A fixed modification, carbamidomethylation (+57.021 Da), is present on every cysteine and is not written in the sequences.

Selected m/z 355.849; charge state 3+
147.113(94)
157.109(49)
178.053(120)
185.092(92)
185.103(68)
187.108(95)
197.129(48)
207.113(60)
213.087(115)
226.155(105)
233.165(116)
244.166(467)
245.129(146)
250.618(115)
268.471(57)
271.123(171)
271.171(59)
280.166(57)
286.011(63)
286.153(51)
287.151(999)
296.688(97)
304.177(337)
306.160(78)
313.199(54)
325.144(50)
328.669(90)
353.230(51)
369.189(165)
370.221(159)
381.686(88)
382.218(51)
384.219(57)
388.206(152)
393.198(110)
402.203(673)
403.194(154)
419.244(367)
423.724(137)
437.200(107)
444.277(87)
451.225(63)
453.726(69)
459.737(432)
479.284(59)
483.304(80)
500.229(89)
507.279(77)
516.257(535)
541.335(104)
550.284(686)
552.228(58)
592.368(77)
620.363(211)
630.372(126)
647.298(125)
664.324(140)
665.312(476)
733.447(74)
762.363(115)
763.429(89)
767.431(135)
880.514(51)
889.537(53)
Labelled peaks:
* 419.244 = y3
* 550.284 = y4
* 665.312 = y5
* 762.363 = y6
* 381.686 = y6^2+
* 459.737 = y7^2+
* 304.177 = b2
* 516.257 = b4
* 647.298 = b5
* 402.203 = b6^2+
* 451.225 = y7-NH3^2+
* 287.151 = b2-NH3
* 393.198 = b6-H2O^2+
* 185.092 = int. PD-CO
* 213.087 = int. PD
* 369.189 = int. RPD
* 500.229 = int. RPDM
Top candidate: FRPDMRML
Estimated confidence: 0.99
Modifications: none | Calculated mass: 1064.5259 Da | Bond coverage: 6 of 7 | Specificity: one end was not made by the enzyme | Order taken from the database: M7-L8

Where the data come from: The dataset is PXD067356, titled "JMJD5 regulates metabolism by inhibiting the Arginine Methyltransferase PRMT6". Organisms in this study: Homo sapiens and Mus musculus. PAC digest on HILIC beads (KingFisher) with trypsin; nanoLC on 25 cm Aurora C18 column, 70 min gradient; Orbitrap Fusion Lumos, DIA mode (45 windows). Recorded for this sample: genotype: JMJD5 catalytically dead mutant. Digestion was done with trypsin. The spectra come from Orbitrap Fusion Lumos, and fragmentation was by HCD.